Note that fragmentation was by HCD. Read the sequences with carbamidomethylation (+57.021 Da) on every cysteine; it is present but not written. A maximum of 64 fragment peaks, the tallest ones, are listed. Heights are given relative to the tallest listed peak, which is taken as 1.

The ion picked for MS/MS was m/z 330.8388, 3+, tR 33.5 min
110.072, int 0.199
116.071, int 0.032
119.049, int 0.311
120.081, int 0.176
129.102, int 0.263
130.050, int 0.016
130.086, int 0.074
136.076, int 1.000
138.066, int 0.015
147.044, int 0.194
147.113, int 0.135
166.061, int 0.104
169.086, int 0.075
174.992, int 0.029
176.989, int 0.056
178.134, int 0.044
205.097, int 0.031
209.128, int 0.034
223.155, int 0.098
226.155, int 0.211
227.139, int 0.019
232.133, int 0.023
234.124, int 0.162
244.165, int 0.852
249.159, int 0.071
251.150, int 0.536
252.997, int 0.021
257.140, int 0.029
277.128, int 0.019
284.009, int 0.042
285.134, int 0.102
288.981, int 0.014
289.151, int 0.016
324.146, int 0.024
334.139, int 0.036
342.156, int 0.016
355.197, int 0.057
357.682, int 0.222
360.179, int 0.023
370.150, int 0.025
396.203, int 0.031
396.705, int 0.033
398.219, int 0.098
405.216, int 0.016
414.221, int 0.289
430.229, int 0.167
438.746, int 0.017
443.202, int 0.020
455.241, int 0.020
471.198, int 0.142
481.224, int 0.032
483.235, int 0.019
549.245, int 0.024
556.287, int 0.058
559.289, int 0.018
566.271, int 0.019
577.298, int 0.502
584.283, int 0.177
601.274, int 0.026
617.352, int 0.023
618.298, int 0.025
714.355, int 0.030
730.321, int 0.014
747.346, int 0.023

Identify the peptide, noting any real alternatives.
YLHFGEPK
Match probability: 0.99
Runners-up: none found

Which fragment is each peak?
136.08 (immonium Y), 244.17 (y2), 251.15 (internal LH), 577.30 (y5), 129.10 (y1-H2O), 357.68 (y6^2), 226.16 (y2-H2O), 110.07 (immonium H), 120.08 (immonium F), 430.23 (y4), 471.20 (internal HFGE), 147.11 (y1), 285.13 (internal HF), 398.22 (internal LHF), 223.16 (internal LH-CO), 130.09 (y1-NH3), 249.16 (a2), 355.20 (y3-H2O), 334.14 (internal FGE), 396.20 (b3-H2O), 205.10 (internal FG), 714.36 (y6), 257.14 (internal HF-CO), 618.30 (b5), 747.35 (b6), 455.24 (internal LHFG), 227.14 (y2-NH3), 559.29 (y5-H2O), 342.16 (internal HFG), 289.15 (y5^2), 405.22 (y7-H2O^2)

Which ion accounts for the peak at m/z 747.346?
Peak m/z 747.346 -> b6: the first 6 residues (YLHFGE), charge 1+.